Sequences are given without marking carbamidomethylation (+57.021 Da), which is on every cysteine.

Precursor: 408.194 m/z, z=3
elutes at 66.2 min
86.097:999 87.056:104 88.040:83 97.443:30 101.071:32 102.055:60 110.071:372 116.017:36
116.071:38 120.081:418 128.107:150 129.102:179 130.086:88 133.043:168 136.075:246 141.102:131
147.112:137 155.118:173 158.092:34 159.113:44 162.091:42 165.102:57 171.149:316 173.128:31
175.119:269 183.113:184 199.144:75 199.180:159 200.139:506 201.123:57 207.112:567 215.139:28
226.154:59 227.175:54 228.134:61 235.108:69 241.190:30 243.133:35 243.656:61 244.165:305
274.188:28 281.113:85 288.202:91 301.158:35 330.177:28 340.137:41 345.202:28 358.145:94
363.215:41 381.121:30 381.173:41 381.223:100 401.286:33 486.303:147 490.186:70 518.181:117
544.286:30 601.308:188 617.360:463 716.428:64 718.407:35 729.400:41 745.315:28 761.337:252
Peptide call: NISFCGYHPK - confident
PTMs: only the fixed ones; Calculated monoisotopic mass: 1221.5601 Da; Explained intensity: 63%; Bonds covered: 7 of 9; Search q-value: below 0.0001; Source protein: C-Jun-amino-terminal kinase-interacting protein 1 (Mapk8ip1, Q9WVI9); Neutral mass: 1221.560 Da
Peak identities: 86.10: Imm-L/I, 87.06: a1, 110.07: Imm-H, 120.08: Imm-F, 129.10: y1-H2O, 130.09: y1-NH3, 133.04: Imm-C(cam), 136.08: Imm-Y, 147.11: y1, 173.13: internal IS-CO, 183.11: internal IS-H2O, 200.14: a2, 201.12: internal IS, 207.11: internal SF-CO, 226.15: y2-H2O, 228.13: b2, 235.11: internal SF, 244.17: y2, 301.16: y5++, 363.22: y3-H2O, 381.12: internal CGY, 381.17: y6++, 381.22: y3, 518.18: internal CGYH, 544.29: y4, 601.31: y5, 761.34: y6

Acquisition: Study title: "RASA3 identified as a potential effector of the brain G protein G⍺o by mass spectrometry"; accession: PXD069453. The sample originates from Mus musculus. Enzyme: trypsin. Instrument = Q Exactive Plus; fragmentation = HCD.